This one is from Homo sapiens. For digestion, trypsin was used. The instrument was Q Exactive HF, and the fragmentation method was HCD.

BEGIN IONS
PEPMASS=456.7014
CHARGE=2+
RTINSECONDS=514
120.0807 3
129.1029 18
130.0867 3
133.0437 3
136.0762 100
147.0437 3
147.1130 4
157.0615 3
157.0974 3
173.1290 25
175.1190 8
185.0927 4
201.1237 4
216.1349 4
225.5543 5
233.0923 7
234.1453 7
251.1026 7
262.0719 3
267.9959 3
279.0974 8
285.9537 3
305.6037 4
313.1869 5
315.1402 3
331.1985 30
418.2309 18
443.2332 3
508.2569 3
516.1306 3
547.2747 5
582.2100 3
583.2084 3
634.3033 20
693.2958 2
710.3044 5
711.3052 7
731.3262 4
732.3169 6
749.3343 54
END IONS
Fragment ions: y1 +K at 147.11; y2 +S at 234.15; y3 +P at 331.20; y5 +SE at 547.27; y6 +S at 634.30; y7 +D at 749.33; b2 +YD at 279.10; b5 +SSE at 582.21; y1-H2O at 129.10; y1-NH3 at 130.09; y2-H2O at 216.13; y3-H2O at 313.19; y7-H2O at 731.33; a2 at 251.10; internal-PS-CO at 157.10; internal-PS at 185.09; immonium Y at 136.08
Interpretation: YDSSEPSK, 0.98
Mods: none; Calculated mass: 911.3872 Da; Precursor mass error: +1.1 ppm; Matched intensity: 69%; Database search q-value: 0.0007; Protein's organism: Homo sapiens; Residues the ladder does not order: S4-E5